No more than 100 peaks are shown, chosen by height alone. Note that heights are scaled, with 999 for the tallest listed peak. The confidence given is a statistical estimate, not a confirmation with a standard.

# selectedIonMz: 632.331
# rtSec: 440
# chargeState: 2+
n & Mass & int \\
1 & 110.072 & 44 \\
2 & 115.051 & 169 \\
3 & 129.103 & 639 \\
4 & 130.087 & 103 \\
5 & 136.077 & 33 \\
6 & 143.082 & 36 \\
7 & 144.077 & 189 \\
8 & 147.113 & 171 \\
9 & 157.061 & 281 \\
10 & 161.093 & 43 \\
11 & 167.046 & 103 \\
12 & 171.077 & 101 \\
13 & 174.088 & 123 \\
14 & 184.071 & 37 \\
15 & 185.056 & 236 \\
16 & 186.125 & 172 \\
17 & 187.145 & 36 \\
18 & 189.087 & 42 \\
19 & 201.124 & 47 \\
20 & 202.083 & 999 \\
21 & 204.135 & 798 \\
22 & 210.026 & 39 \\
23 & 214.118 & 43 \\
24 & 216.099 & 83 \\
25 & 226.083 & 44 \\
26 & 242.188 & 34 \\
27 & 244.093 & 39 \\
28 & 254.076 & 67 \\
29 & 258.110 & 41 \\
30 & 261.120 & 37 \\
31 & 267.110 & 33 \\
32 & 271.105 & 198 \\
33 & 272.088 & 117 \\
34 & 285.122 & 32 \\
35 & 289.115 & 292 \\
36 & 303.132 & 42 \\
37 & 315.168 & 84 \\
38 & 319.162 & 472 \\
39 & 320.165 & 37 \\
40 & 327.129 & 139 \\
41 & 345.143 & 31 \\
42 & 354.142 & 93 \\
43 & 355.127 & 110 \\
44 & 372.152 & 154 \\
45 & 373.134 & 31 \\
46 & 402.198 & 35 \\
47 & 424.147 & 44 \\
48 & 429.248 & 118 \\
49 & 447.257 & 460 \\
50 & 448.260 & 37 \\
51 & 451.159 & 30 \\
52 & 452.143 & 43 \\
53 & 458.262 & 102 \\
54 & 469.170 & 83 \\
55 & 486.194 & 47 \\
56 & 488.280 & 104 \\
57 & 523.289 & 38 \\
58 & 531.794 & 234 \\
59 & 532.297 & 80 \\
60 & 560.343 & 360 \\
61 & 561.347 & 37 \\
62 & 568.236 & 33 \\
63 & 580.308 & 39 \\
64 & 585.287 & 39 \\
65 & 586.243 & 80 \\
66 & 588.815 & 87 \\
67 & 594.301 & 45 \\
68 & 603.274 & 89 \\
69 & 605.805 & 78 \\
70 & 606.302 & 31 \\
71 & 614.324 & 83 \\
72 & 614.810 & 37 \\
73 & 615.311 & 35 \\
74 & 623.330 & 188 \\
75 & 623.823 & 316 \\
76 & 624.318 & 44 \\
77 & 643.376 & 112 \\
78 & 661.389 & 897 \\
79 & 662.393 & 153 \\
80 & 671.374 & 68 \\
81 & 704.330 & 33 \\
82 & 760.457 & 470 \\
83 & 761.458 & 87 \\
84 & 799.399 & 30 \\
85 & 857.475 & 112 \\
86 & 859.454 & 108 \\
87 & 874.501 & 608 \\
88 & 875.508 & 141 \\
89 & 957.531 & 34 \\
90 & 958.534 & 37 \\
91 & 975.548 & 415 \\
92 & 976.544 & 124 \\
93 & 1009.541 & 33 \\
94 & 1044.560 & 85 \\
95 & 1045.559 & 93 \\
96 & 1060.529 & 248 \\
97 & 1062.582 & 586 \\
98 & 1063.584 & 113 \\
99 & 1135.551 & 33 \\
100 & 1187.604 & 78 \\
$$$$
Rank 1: SNSTNVTLKDGK
Confidence in the match: confident
Other candidates: none
Mods: none
Elemental formula: C51H90N16O21
Theoretical neutral mass: 1262.6466 Da
Intensity explained: 82%
Bond coverage: 11 of 11
Organism: Plasmodium falciparum
Observed mass: 1262.647 Da
Peak annotations:
202.08 → b2
661.39 → y6
204.14 → y2
129.10 → y1-H2O
874.50 → y8
1062.58 → y10
319.16 → y3
760.46 → y7
447.26 → y4
975.55 → y9
560.34 → y5
623.82 → p-NH3(2+)
289.12 → b3
1060.53 → b10
185.06 → b2-NH3
531.79 → y10(2+)
271.11 → b3-H2O
623.33 → p-H2O(2+)
186.13 → y2-H2O
147.11 → y1
372.15 → b4-H2O
662.39 → y6 M+1
875.51 → y8 M+1
976.54 → y9 M+1
174.09 → a2
429.25 → y4-H2O
272.09 → b3-NH3
1063.58 → y10 M+1
643.38 → y6-H2O
857.48 → y8-NH3
488.28 → y9(2+)
130.09 → y1-NH3
458.26 → internal TLKD
171.08 → internal ST-H2O
1045.56 → y10-NH3
603.27 → b6
588.82 → y11(2+)
761.46 → y7 M+1
315.17 → internal TNV
216.10 → internal TN
586.24 → b6-NH3
532.30 → y10(2+) M+1
201.12 → internal VT
486.19 → b5-H2O
214.12 → internal NV
161.09 → internal ST-CO
189.09 → internal ST
303.13 → internal NST
580.31 → y11-NH3(2+)
261.12 → a3
958.53 → y9-H2O M+1
184.07 → b2-H2O
320.17 → y3 M+1
448.26 → y4 M+1
561.35 → y5 M+1
402.20 → internal STNV
242.19 → internal LK
957.53 → y9-H2O
285.12 → internal NST-H2O
373.13 → b4-NH3
799.40 → b8-H2O

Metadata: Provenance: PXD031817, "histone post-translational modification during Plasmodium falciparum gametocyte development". This sample is of Plasmodium falciparum 3D7 origin. Proteins were proteolysed with trypsin. Tandem mass spectra were obtained on Q Exactive Plus.